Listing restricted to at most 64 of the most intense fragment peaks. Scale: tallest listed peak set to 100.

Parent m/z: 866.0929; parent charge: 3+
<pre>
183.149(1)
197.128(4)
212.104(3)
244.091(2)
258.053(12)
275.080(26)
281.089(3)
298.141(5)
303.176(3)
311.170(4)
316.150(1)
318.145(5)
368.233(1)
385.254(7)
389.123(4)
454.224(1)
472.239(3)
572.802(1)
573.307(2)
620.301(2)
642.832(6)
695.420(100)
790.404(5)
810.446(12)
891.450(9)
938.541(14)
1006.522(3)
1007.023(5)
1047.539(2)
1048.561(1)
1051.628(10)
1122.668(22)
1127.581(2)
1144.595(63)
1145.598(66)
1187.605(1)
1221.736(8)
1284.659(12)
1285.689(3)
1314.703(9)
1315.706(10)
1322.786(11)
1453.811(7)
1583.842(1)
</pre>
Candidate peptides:
1. NC[+57.0215]NPVWNEEMTVAIKDPNVPIR, 99%
PTMs: carbamidomethylation on C2
Elemental formula: C112H178N32O35S2
Precursor mass error: -0.2 ppm
Bond coverage: 12 of 21
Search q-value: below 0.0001
Source protein: Protein C2-DOMAIN ABA-RELATED 10 (CAR10, Q9ZVF1)
Position in protein: 48-69
Observed mass: 2595.257 Da
Annotation: [(197.128, "PV internal"), (212.104, "NP internal"), (244.091, "NE internal"), (258.053, "b2-NH3"), (275.080, "b2"), (311.170, "NPV internal"), (368.233, "y3-NH3"), (385.254, "y3"), (389.123, "b3"), (695.420, "y6"), (810.446, "y7"), (938.541, "y8"), (1006.522, "y17++"), (1007.023, "y17++ M+1"), (1047.539, "y18-NH3++"), (1051.628, "y9"), (1122.668, "y10"), (1221.736, "y11"), (1322.786, "y12"), (1453.811, "y13")]

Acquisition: Species of origin: Arabidopsis thaliana. Conditions of this sample: strain: Col-0; material: roots; treatment: naphthyl acetic acid; dose: 5 µM; time: 3 days after treatment (17 days growth); medium: 0.3x Murashige and Skoog, 1% sucrose, liquid; extract: anti-GFP co-immunoprecipitation of crosslinked microsomes. The proteins underwent trypsin digestion. The data come from Q Exactive.